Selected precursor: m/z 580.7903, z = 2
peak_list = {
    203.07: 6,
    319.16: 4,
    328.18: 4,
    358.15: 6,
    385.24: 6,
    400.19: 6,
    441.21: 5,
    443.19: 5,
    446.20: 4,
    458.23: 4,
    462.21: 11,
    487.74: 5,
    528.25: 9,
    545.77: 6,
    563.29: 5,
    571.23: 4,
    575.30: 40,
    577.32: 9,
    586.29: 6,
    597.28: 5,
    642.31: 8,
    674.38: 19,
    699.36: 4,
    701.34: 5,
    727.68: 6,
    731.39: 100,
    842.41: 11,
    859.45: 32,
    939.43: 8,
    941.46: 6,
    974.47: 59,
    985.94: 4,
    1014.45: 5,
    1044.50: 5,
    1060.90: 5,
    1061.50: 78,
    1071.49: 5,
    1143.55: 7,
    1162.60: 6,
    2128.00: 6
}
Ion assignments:
462.21,y4
487.74,y9++
575.30,y5
674.38,y6
699.36,b7
731.39,y7
842.41,y8-NH3
859.45,y8
974.47,y9
1061.50,y10
Shortlist:
1. VSDQGVIEDAK | almost certain
Calculated monoisotopic mass: 1159.5721 Da; Cleavages seen: 7 of 10; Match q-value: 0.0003; Neutral mass: 1159.566 Da; Order taken from the database: E8-K11

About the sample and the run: Digestion protease: trypsin. Instrument | timsTOF Pro.